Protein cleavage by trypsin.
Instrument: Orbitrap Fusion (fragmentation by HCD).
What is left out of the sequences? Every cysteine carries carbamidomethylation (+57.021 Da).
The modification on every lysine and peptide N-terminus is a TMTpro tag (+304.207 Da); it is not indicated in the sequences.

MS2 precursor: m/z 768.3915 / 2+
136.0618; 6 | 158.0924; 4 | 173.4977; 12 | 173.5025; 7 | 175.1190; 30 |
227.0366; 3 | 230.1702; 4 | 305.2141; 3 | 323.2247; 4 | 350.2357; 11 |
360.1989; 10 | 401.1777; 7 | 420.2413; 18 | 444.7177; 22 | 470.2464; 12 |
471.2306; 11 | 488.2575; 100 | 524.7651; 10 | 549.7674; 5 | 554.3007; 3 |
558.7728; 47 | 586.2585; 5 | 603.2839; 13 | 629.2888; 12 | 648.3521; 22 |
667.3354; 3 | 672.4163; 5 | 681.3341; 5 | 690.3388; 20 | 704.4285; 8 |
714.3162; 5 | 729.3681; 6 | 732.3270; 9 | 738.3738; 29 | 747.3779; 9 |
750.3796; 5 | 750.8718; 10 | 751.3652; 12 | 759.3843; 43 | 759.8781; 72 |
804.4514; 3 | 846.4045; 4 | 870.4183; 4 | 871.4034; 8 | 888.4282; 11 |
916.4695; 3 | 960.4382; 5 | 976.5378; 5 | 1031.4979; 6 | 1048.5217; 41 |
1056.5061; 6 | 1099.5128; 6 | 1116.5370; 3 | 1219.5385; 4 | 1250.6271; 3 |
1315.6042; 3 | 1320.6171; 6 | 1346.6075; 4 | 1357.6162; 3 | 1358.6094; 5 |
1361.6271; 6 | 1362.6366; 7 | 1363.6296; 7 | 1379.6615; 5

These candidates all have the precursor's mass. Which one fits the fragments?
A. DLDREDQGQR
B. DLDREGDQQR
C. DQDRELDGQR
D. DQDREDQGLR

Which one? A, DLDREDQGQR.

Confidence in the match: confident
Labelled peaks:
158.09  y1-NH3
175.12  y1
305.21  intact tag
360.20  y3
401.18  int(DRE)
420.24  b1
444.72  y7²⁺
470.25  y4-H2O
471.23  y4-NH3
488.26  y4
524.77  b6²⁺
549.77  y9-H2O²⁺
558.77  y9²⁺
586.26  y5-NH3
603.28  y5
648.35  b3
681.33  b9²⁺
714.32  y6-H2O
732.33  y6
759.38  p-H2O²⁺
759.88  p-NH3²⁺
804.45  b4
870.42  y7-H2O
871.40  y7-NH3
888.43  y7
916.47  b5-NH3
1031.50  b6-NH3
1048.52  b6
1099.51  y9-NH3
1116.54  y9